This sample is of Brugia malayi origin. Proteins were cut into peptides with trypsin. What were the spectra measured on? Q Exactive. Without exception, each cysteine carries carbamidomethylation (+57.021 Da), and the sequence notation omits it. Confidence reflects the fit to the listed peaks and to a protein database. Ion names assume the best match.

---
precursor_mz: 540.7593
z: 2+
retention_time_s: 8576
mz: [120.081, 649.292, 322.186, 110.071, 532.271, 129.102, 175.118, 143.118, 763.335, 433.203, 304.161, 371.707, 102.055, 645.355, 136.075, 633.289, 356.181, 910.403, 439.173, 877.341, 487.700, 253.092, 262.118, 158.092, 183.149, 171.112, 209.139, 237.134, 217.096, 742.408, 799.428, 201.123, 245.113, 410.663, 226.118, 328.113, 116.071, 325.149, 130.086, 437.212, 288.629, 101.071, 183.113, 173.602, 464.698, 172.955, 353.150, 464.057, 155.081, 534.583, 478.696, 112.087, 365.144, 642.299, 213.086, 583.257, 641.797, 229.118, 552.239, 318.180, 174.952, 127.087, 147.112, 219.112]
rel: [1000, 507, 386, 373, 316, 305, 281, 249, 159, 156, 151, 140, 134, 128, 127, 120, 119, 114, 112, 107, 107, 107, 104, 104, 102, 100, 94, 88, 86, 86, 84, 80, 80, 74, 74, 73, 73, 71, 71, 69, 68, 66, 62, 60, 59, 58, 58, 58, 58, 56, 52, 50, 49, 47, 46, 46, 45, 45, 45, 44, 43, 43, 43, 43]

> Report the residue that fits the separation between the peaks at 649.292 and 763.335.
The match is asparagine (N): gap 114.043, residue mass 114.043.

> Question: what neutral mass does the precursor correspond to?
1079.504 Da, the result of (m/z minus 1.00728) times 2.

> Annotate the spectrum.
112.087 (imm R-NH3) | 120.081 (imm F) | 143.118 (a2) | 158.092 (y1-NH3) | 171.112 (b2) | 175.118 (y1) | 318.180 (b3) | 322.186 (y2) | 325.149 (y5^2+) | 328.113 (PDD internal) | 437.212 (y3) | 552.239 (y4) | 649.292 (y5) | 763.335 (y6) | 910.403 (y7)

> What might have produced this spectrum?
GLFNPDDFR (prob. 99%)